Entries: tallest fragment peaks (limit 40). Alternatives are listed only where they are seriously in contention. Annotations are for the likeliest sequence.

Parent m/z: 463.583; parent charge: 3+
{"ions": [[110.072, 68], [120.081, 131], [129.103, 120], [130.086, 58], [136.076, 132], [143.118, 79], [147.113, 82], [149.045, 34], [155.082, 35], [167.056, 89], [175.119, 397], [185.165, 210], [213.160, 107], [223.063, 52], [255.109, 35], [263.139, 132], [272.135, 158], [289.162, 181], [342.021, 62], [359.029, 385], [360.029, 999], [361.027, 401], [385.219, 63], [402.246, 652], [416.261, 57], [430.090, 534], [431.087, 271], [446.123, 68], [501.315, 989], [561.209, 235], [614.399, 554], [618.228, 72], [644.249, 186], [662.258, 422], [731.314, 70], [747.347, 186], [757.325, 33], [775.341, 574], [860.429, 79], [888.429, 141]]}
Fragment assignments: 175.12 = y1, 185.17 = internal IV-CO, 213.16 = internal IV, 272.14 = y2-NH3, 289.16 = y2, 385.22 = y3-NH3, 402.25 = y3, 501.32 = y4, 561.21 = b4, 614.40 = y5, 644.25 = b5-H2O, 662.26 = b5, 747.35 = a6, 757.33 = b6-H2O, 775.34 = b6, 860.43 = a7, 888.43 = b7
Ranked matches:
- ERC[Carbamidomethyl]DTLIVLNR	secure, 99%
Elemental formula: C57H101N19O19S
Monoisotopic mass: 1387.7242 Da
Cleavages seen: 7 of 10
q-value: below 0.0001
Source protein: Cobyrinic acid a,c-diamide synthase (Pden_1306, A1B1L7)
Taxon: Paracoccus denitrificans
Order not fixed by the main ion series: E1-D4

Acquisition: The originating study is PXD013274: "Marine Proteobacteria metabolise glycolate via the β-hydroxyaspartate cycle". Sample origin: Paracoccus denitrificans PD1222. Protein cleavage by trypsin. Acquired on Q Exactive.